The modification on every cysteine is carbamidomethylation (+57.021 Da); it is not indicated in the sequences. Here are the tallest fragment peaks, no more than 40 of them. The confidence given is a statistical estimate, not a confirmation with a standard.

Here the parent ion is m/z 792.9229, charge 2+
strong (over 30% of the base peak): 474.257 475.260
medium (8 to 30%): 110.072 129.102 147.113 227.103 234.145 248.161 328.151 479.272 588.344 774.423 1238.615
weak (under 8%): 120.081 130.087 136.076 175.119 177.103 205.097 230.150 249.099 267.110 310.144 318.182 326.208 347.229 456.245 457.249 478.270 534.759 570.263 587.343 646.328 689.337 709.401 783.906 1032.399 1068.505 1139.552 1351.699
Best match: GRPQDSVNVDAVISK
Est. probability: 90%
PTMs: none
Calculated monoisotopic mass: 1583.8267 Da
Matched intensity: 18%
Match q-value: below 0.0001
Taxon: Homo sapiens
Neutral mass: 1583.831 Da
Assigned peaks: 129.10 (y1-H2O) | 130.09 (y1-NH3) | 147.11 (y1) | 234.15 (y2) | 347.23 (y3) | 534.76 (b10++) | 783.91 (p-H2O++) | 1068.51 (b10) | 1139.55 (b11) | 1238.62 (b12) | 1351.70 (b13)

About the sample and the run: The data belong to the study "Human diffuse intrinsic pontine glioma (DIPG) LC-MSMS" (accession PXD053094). Species: Homo sapiens. The study examines how H3.3K27M oncohistones drive CREB5/ID1 expression to sustain stem-like states in diffuse intrinsic pontine glioma cells, and how CREB5 cooperates with BRG1. Flag-tag immunoprecipitation coupled with mass spectrometry was used to identify interaction partners of a Flag-tagged bait, compared with an empty-vector control. Conditions of this sample: material: anti-Flag immunoprecipitate from whole-cell lysate; extract: Flag affinity pull-down, SDS-PAGE gel bands. The protease here was trypsin. Mass spectrometer: Q Exactive HF. Fragmentation method: HCD.